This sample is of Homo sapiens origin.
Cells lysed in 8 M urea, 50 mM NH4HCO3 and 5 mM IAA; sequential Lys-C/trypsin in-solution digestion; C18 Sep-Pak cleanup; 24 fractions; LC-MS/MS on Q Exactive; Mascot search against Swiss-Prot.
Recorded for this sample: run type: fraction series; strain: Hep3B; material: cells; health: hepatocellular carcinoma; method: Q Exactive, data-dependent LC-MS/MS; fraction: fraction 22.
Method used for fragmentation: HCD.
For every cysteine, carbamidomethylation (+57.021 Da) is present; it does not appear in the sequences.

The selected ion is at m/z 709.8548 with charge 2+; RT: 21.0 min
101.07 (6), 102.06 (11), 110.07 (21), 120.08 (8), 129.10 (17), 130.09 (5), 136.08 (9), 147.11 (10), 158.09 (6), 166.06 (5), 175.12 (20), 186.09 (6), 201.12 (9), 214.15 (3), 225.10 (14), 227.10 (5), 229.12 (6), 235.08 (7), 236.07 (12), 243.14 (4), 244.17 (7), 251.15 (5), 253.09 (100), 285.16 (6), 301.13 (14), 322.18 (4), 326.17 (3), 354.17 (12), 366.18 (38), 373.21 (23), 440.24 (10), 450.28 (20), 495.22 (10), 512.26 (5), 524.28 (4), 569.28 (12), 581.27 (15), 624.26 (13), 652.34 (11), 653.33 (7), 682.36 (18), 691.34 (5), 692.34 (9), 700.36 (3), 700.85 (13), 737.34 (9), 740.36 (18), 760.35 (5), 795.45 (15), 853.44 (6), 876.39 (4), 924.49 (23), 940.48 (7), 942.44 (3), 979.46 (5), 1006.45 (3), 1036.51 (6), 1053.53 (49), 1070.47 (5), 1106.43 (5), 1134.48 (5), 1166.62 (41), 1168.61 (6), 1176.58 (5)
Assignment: DHLEELLEQHR
Match probability: 99%
Mods: none
Molecular formula: C60H95N19O21
Bonds covered: 9 of 10
Order not shown by the fragments: Q9-H10
Fragment ions: 101.07 immonium Q, 102.06 immonium E, 110.07 immonium H, 158.09 y1-NH3, 175.12 y1, 225.10 a2, 235.08 b2-H2O, 243.14 int LE, 251.15 int HL, 253.09 b2, 366.18 b3, 440.24 y3, 495.22 b4, 569.28 y4, 624.26 b5, 652.34 y10 2+, 682.36 y5, 700.85 precursor-H2O 2+, 737.34 b6, 795.45 y6, 924.49 y7, 1036.51 y8-NH3, 1053.53 y8, 1166.62 y9